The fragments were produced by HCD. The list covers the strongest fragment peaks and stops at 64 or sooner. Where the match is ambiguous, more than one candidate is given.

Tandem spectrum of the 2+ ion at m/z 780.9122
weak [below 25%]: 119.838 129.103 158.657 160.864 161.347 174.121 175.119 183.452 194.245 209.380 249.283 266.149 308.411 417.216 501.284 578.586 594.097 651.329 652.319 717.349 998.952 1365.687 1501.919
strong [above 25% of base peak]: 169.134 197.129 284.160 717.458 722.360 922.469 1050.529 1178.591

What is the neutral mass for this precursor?
First m/z − 1.00728, then × 2: 1559.810 Da.

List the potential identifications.
#1 PVSVQQSLAAYNQR (confident, 99%)

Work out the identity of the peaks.
a2 at 169.13 | y1 at 175.12 | b2 at 197.13 | b3-H2O at 266.15 | b3 at 284.16 | y3 at 417.22 | y5 at 651.33 | y6 at 722.36 | y8 at 922.47 | y9 at 1050.53 | y10 at 1178.59

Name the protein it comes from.
Programmed cell death 6-interacting protein (PDCD6IP, Q8WUM4), residues 360 to 373.